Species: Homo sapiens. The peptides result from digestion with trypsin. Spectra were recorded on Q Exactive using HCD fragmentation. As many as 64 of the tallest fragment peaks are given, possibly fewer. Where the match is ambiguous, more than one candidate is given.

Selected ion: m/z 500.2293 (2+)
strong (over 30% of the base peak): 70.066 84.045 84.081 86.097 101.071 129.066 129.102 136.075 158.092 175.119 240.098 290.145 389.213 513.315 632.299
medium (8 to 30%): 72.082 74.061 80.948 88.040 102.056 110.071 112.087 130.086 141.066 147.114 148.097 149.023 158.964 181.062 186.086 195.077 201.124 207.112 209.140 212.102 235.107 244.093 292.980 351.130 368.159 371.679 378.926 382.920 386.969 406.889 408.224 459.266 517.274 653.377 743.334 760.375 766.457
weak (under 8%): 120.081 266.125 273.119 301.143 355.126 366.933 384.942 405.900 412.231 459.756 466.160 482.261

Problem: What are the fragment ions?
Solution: 175.119 [y1] | 290.145 [y2] | 389.213 [y3] | 517.274 [y4] | 632.299 [y5] | 240.098 [b2] | 368.159 [b3] | 158.092 [y1-NH3] | 273.119 [y2-NH3] | 743.334 [y6-NH3] | 371.679 [y6-H2O 2+] | 351.130 [b3-NH3] | 466.160 [b4-NH3] | 84.045 [a1] | 212.102 [a2] | 72.082 [immonium V] | 88.040 [immonium D] | 101.071 [immonium Q] | 112.087 [immonium R-NH3]

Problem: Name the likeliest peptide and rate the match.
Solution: [-17.0265]-QQQDQVDR, 0.99

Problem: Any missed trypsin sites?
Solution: None present.

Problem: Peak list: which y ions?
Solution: y1, y2, y3, y4 and y5.